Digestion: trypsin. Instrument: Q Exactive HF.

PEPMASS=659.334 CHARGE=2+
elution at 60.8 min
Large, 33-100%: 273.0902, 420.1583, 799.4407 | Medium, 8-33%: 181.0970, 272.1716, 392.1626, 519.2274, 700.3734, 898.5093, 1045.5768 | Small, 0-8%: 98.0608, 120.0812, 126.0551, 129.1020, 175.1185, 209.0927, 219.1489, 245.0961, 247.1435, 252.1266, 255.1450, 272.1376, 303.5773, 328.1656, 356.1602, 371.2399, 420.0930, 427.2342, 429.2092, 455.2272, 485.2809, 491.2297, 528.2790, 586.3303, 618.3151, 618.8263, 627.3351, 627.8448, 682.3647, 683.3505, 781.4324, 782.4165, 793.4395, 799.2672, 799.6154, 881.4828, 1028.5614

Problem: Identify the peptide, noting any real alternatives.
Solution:
* (fo)-PM(ox)FVVNTNVPR (85%)
* something unlisted (15%)

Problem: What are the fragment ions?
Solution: y1 (175.1185), y2 (272.1716), y3 (371.2399), y4 (485.2809), y5 (586.3303), y6 (700.3734), y7 (799.4407), y8 (898.5093), y9 (1045.5768), b1 (126.0551), b2 (273.0902), b3 (420.1583), b4 (519.2274), y2-17 (255.1450), y6-18 (682.3647), y6-17 (683.3505), y7-18 (781.4324), y7-17 (782.4165), y8-17 (881.4828), b2-64 (209.0927), b3-64 (356.1602), b4-64 (455.2272), a1 (98.0608), a2 (245.0961), a3 (392.1626), a4 (491.2297), prec-64(2+) (627.3351), int FV-28 (219.1489), int FV (247.1435), int VNTN (429.2092), immonium F (120.0812)

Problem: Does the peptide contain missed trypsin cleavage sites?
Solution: None.

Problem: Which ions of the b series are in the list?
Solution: b1, b2, b3 and b4.

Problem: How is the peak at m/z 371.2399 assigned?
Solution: The ion at m/z 371.2399 is y3, corresponding to the last 3 residues (VPR), charge 1+.

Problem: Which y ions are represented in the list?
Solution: y1, y2, y3, y4, y5, y6, y7, y8 and y9.